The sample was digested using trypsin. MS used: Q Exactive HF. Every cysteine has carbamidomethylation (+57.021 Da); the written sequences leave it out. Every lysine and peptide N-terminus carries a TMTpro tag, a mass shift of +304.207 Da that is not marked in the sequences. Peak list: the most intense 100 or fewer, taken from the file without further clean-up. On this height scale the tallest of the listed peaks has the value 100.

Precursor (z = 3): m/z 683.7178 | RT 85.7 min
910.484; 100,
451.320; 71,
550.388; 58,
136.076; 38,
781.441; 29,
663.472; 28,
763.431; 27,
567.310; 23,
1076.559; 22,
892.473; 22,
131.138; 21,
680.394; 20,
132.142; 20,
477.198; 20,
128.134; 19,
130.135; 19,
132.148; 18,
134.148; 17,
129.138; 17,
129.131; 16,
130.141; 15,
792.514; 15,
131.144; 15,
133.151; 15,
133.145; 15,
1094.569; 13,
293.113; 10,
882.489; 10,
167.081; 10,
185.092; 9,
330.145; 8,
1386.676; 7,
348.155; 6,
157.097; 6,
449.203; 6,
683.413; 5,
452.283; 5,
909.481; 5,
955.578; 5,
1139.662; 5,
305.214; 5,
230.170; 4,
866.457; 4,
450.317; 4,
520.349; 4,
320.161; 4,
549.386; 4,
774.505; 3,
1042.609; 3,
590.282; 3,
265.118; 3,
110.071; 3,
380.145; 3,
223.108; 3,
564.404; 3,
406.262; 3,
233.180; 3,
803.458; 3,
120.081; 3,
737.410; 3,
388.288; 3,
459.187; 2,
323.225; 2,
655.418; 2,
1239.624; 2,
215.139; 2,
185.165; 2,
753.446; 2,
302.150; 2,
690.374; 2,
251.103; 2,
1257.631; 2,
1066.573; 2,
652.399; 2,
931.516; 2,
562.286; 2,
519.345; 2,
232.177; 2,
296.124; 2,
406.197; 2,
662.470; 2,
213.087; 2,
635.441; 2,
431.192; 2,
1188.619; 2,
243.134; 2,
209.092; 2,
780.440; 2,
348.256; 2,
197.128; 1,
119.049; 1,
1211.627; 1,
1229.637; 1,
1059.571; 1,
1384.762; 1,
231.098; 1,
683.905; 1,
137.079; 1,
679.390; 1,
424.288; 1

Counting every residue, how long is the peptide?
12 amino acid residues.

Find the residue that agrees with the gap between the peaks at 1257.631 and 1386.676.
With a residue mass of 129.043, glutamate (E) matches the gap of 129.045.

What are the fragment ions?
y1 +K 451.320, y2 +V 550.388, y3 +L 663.472, y4 +E 792.514, y5 +Y 955.578, y6 +S 1042.609, y7 +P 1139.662, b1 +F 452.283, b2 +D 567.310, b3 +L 680.394, b4 +T 781.441, b5 +E 910.484, b7 +PS 1094.569, b8 +Y 1257.631, b9 +E 1386.676, y4-H2O 774.505, b4-H2O 763.431, b5-H2O 892.473, b7-H2O 1076.559, b8-H2O 1239.624, a1 424.288, a3 652.399, a4 753.446, a5 882.489, a7 1066.573, a8 1229.637, int(PS-CO) 157.097, int(PS-H2O) 167.081, int(PS) 185.092, int(LT-H2O) 197.128, int(TE-H2O) 213.087, int(LT) 215.139, int(SY-CO) 223.108, int(TE) 231.098, int(EL) 243.134, int(SY) 251.103, int(YE-CO) 265.118, int(YE) 293.113, int(PSY-H2O) 330.145, int(PSY) 348.155, int(SYE) 380.145, int(YEL) 406.197, int(EPSY) 477.198, int(PSYEL) 590.282, imm. F 120.081, imm. Y 136.076, cleaved tag 305.214, tag reporter 128.134, tag reporter 129.131, tag reporter 129.138, tag reporter 130.135, tag reporter 130.141, tag reporter 131.138, tag reporter 131.144, tag reporter 132.142, tag reporter 132.148, tag reporter 133.145, tag reporter 133.151, tag reporter 134.148, imm. Y iso1 137.079

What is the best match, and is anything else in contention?
1. FDLTEPSYELVK, 0.99
Probable second peptide in the scan: EQQLQQELLALK/3 at m/z 683.74, with y2 564.404, y3 635.441, b3 690.374, b4 803.458, b5 931.516, b6 1059.571, b7 1188.619